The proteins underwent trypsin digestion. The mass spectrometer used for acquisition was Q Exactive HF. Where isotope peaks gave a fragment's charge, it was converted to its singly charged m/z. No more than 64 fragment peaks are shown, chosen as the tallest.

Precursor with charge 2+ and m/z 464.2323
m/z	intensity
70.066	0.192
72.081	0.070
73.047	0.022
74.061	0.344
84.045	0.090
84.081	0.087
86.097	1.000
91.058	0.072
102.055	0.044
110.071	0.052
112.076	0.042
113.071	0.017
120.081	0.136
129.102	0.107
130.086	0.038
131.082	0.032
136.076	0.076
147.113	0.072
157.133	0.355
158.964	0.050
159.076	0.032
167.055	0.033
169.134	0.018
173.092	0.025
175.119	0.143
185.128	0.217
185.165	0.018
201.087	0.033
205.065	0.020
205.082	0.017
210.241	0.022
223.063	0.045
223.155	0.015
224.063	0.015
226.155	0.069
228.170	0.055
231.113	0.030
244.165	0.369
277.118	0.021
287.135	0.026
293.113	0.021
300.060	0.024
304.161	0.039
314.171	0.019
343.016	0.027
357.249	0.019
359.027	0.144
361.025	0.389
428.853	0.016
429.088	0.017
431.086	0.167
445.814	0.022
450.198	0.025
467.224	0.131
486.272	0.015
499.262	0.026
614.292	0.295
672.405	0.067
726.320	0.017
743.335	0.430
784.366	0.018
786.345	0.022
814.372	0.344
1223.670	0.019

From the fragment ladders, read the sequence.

For the precursor at m/z 464.2323 in charge state 2+, the neutral mass is 926.450 Da.

From a start of water plus a proton (19.018), the y ions read from the C-terminal end:
y1 175.119: +156.101 = R
y2 304.161: +129.042 = E
y3 467.224: +163.063 = Y
y4 614.292: +147.068 = F
y5 743.335: +129.043 = E
y6 814.372: +71.037 = A
Last y -> MH+ (whole peptide): 113.09 = L/I

b fragments, read from the N-terminus, starting with one proton (1.007):
b2 185.128: +184.121 = a gap that could be A + L/I
b3 314.171: +129.043 = E

The spectrum matches LAEFYER, whose calculated mass is 926.450 Da. The ladders do not distinguish L from I.

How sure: secure
Peak annotations: immonium E-H2O at 84.045, immonium L/I at 86.097, immonium E at 102.055, immonium F at 120.081, immonium Y at 136.076, a2 at 157.133, int AE-CO at 173.092, y1 at 175.119, b2 at 185.128, int AE at 201.087, int EF at 277.118, y2-NH3 at 287.135, int YE at 293.113, y2 at 304.161, b3 at 314.171, y3-NH3 at 450.198, y3 at 467.224, y4 at 614.292, y5 at 743.335, y6 at 814.372